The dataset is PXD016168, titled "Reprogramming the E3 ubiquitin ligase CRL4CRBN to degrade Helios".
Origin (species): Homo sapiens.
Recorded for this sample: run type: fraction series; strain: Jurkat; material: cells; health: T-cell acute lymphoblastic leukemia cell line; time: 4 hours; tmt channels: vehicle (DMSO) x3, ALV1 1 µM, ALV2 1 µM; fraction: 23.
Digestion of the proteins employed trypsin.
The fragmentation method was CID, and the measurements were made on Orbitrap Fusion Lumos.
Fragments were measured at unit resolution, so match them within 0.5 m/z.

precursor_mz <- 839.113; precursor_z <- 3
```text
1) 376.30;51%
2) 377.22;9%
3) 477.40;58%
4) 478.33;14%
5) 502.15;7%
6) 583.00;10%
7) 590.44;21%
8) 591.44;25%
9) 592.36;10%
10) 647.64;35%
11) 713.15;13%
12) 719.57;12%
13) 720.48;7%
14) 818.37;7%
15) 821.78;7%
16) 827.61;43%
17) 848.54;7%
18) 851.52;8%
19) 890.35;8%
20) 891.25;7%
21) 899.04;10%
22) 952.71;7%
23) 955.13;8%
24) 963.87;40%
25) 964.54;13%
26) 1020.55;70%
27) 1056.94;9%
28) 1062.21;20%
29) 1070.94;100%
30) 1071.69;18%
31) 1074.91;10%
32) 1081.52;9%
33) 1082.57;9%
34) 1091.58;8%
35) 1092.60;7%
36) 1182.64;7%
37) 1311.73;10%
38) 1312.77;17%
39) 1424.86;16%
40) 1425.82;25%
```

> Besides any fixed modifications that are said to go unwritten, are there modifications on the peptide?
Yes. What should be reported: a TMT 6/10/11-plex tag on the N-terminus and a TMT 6/10/11-plex tag on K17.

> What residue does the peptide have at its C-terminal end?
K = lysine.

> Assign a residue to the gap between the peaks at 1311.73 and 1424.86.
The spacing comes out at 113.13. That corresponds to leucine or isoleucine (L/I), residue mass 113.08.

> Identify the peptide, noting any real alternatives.
(tmt)-LFTPYTETEINEEELTK(tmt)
Probability correct: 0.99

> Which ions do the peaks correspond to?
| m/z | ion |
|---|---|
| 376.30 | y1 |
| 477.40 | y2 |
| 590.44 | y3 |
| 719.57 | y4 |
| 848.54 | y5 |
| 1091.58 | y7 |
| 591.44 | b3 |
| 851.52 | b5 |
| 952.71 | b6 |
| 1081.52 | b7 |
| 1182.64 | b8 |
| 1311.73 | b9 |
| 1424.86 | b10 |
| 713.15 | b10²⁺ |
| 899.04 | b13²⁺ |
| 963.87 | b14²⁺ |
| 1070.94 | b16²⁺ |
| 583.00 | b8-H2O²⁺ |
| 647.64 | b9-H2O²⁺ |
| 377.22 | y1 13C |
| 478.33 | y2 13C |
| 592.36 | b3 13C |
| 720.48 | y4 13C |
| 1092.60 | y7 13C |

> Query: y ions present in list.
y1, y2, y3, y4, y5 and y7.

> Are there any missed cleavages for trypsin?
It has none.